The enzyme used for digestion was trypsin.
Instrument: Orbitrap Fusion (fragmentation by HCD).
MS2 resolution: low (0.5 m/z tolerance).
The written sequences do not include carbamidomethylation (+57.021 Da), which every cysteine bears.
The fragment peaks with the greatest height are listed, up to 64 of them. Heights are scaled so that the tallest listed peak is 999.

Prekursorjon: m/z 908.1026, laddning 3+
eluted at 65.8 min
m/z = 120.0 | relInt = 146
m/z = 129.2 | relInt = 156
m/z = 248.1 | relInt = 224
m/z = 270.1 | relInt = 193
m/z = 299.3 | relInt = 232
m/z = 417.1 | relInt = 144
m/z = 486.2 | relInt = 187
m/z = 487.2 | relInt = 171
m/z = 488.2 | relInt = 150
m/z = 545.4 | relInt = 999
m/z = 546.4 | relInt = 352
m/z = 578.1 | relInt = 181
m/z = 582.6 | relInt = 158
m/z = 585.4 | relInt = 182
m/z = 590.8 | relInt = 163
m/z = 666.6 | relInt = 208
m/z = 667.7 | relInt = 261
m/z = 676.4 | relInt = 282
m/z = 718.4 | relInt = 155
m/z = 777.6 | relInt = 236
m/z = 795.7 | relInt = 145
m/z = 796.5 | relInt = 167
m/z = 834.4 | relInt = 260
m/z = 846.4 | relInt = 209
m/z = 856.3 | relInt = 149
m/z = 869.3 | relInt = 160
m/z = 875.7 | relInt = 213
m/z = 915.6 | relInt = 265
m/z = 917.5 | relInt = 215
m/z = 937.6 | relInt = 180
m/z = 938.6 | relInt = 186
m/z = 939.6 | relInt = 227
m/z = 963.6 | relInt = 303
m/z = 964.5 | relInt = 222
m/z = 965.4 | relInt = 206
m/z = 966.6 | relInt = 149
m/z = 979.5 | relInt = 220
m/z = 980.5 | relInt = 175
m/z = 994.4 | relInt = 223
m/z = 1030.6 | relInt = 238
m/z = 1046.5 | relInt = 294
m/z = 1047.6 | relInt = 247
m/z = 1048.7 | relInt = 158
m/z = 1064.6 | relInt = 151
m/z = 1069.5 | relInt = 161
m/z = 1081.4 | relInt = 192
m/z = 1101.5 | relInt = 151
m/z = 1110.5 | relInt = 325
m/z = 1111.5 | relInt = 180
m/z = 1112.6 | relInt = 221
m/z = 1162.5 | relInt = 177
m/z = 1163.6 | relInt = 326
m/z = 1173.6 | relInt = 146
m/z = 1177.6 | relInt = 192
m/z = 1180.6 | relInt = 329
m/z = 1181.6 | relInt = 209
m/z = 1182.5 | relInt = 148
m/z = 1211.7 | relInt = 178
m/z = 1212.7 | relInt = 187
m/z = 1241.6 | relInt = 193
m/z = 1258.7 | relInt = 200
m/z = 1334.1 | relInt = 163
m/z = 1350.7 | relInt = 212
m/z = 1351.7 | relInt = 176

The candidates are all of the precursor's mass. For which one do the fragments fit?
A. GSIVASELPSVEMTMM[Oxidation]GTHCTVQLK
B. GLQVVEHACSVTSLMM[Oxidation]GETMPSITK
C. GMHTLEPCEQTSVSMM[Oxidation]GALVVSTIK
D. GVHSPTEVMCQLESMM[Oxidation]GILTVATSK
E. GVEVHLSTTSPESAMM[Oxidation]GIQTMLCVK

Option B: GLQVVEHACSVTSLMM[Oxidation]GETMPSITK. Matching the b and y ions to the spectrum gives 2 for A, 17 for B, 5 for C, 3 for D and 1 for E.

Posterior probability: 85%
Runners-up: GLQVVEHACSVTSLM[Oxidation]MGETMPSITK [5%]; GLQVVEHACSVTSLMMGETM[Oxidation]PSITK [5%]
Peak labels, taking the likeliest candidate: y2 248.1; b3 299.3; y5 545.4; y5 iso1 546.4; b11^2 590.8; y6 676.4; y7 777.6; b8 834.4; y9 963.6; y9 iso1 964.5; b9 994.4; b10-17 1064.6; b10 1081.4; y10 1110.5; y10 iso1 1111.5; b11-18 1162.5; b11 1180.6; y22^2 1212.7; y11 1241.6; b13-18 1350.7; b13-18 iso1 1351.7